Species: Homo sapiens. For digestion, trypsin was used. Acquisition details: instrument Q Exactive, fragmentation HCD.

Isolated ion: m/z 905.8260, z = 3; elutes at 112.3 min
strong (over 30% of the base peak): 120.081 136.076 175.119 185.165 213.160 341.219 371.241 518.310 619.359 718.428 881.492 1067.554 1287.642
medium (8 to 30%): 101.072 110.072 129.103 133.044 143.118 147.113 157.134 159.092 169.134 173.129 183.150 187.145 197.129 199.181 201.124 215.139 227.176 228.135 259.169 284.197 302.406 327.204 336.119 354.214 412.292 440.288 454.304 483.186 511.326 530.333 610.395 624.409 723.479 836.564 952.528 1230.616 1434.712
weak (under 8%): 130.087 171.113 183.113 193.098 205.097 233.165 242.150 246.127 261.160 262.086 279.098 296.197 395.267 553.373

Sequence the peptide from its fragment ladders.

The precursor at m/z 905.8260 with charge 3+ has a neutral mass of 2714.456 Da.

In the y series, reading runs from the C-terminus and begins at water plus a proton (19.018):
y1 175.119: +156.101 = R
y3 371.241: +196.122 = a gap that could be P + V
y4 518.310: +147.069 = F
y5 619.359: +101.049 = T
y6 718.428: +99.069 = V
y7 881.492: +163.064 = Y
y8 952.528: +71.036 = A
y9 1067.554: +115.026 = D
y10 1230.616: +163.062 = Y
y11 1287.642: +57.026 = G
y12 1434.712: +147.070 = F
From the final y ion to the full peptide (MH+): 1280.75 = a gap, left open

Starting from a proton (1.007), the b series reads from the N-terminus:
b2 213.160: +212.153 = a gap that could be L/I + V
b3 284.197: +71.037 = A
b4 341.219: +57.022 = G
b5 440.288: +99.069 = V
b6 553.373: +113.085 = L/I
b7 610.395: +57.022 = G
b8 723.479: +113.084 = L/I
b9 836.564: +113.085 = L/I

Between the cleavages of b 836.564 and y 1434.712, by the precursor mass: 445.19 = a gap, left open

That gives {212.153}AGVLGLL{445.19}FGYDAYVTF{196.122}R; these steps do not settle the rest. L is written for L/I.

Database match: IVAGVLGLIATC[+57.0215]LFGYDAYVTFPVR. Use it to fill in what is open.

212.153: IV, 212.152 by calculation
445.19: ATC[+57.0215]L, 445.200 by calculation
196.122: PV, 196.121 by calculation
Calculated mass 2714.451 Da; observed 2714.456 Da.

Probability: 0.99
Peak identities: 120.081: imm. F, 136.076: imm. Y, 371.241: y3, 619.359: y5, 518.310: y4, 175.119: y1, 718.428: y6, 185.165: a2, 881.492: y7, 213.160: b2, 341.219: b4, 1067.554: y9, 1287.642: y11, 952.528: y8, 440.288: b5, 723.479: b8, 354.214: y3-17, 199.181: internal LI-28, 284.197: b3, 227.176: internal LI, 201.124: internal VT, 610.395: b7, 133.044: imm. C(cam), 228.135: internal VAG, 327.204: internal VAGV, 197.129: internal PV, 412.292: a5, 836.564: b9, 169.134: internal PV-28, 173.129: internal VT-28, 336.119: internal GYD, 1434.712: y12, 143.118: internal VA-28, 483.186: internal FGYD, 1230.616: y10, 183.113: internal VT-18, 279.098: internal YD, 171.113: internal VA, 262.086: internal TC[+57.0215], 553.373: b6, 205.097: internal FG, 233.165: internal LF-28, 261.160: internal LF